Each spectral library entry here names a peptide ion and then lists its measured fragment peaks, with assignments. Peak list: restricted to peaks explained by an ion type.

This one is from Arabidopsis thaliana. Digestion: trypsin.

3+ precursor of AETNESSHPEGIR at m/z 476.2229
#1 882.442; 28 "y8"
#2 795.414; 15 "y7"
#3 777.411; 37 "y7-H2O"
#4 708.385; 15 "y6"
#5 690.380; 13 "y6-H2O"
#6 678.306; 12 "y12 2+"
#7 669.809; 20 "y12-NH3 2+"
#8 669.309; 13 "y12-H2O 2+"
#9 613.792; 95 "y11 2+"
#10 605.279; 19 "y11-NH3 2+"
#11 571.319; 100 "y5"
#12 563.269; 28 "y10 2+"
#13 554.756; 21 "y10-NH3 2+"
#14 506.251; 70 "y9 2+"
#15 497.238; 19 "y9-H2O 2+"
#16 441.728; 16 "y8 2+"
#17 398.211; 13 "y7 2+"
#18 345.225; 14 "y3"
#19 286.163; 19 "y5 2+"
#20 244.092; 19 "internal NE"
#21 225.098; 10 "internal SH"
#22 216.097; 19 "internal TN"
#23 201.086; 42 "b2"
#24 175.118; 37 "y1"
#25 175.071; 17 "internal SS"
#26 173.091; 64 "a2"
#27 147.076; 14 "internal SS-CO"
Chance of being right: 99%

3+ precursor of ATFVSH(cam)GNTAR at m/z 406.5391
#1 898.450; 10 "y8"
#2 799.378; 51 "y7"
#3 712.349; 23 "y6"
#4 573.786; 10 "y10 2+"
#5 523.261; 82 "y9 2+"
#6 518.268; 74 "y5"
#7 461.250; 7 "y4"
#8 449.728; 62 "y8 2+"
#9 400.193; 100 "y7 2+"
#10 391.684; 10 "y7-NH3 2+"
#11 391.187; 8 "y7-H2O 2+"
#12 356.676; 67 "y6 2+"
#13 302.148; 6 "b3-H2O"
#14 175.118; 57 "y1"
#15 173.092; 35 "b2"
#16 158.092; 10 "y1-NH3"
#17 145.097; 45 "a2"
Chance of being right: 90%

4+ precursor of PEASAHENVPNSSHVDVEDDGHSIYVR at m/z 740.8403
#1 1404.640; 26 "y12"
#2 1190.534; 23 "y10"
#3 1093.962; 24 "b21 2+"
#4 1061.495; 19 "y9"
#5 1013.461; 100 "y18 2+"
#6 1007.938; 22 "b19 2+"
#7 1004.966; 17 "y18-NH3 2+"
#8 955.094; 21 "y26 3+"
#9 946.460; 17 "y8"
#10 935.425; 49 "b9"
#11 912.078; 17 "y25 3+"
#12 888.406; 16 "y24 3+"
#13 864.407; 19 "y15 2+"
#14 835.724; 20 "y22 3+"
#15 831.451; 20 "y7"
#16 820.888; 33 "y14 2+"
#17 804.340; 19 "b23 3+"
#18 752.355; 26 "y13 2+"
#19 736.836; 48 "p-NH3 4+ isotope"
#20 736.586; 65 "p-NH3 4+"
#21 736.337; 45 "p-H2O 4+"
#22 729.321; 14 "b14 2+"
#23 702.818; 15 "y12 2+"
#24 684.316; 31 "y25 4+"
#25 675.978; 57 "y18 3+"
#26 637.364; 79 "y5"
#27 550.337; 22 "y4"
#28 473.739; 30 "y8 2+"
#29 468.213; 37 "b9 2+"
#30 437.250; 24 "y3"
#31 418.681; 48 "b8 2+"
#32 416.224; 28 "y7 2+"
#33 387.714; 17 "y6 2+"
#34 367.161; 14 "b4-H2O"
#35 298.138; 26 "b3"
#36 244.091; 17 "internal EN"
#37 230.112; 29 "internal ASA"
#38 227.101; 27 "b2"
#39 212.103; 14 "internal PN"
#40 199.107; 24 "a2"
#41 175.118; 30 "y1"
Chance of being right: 99%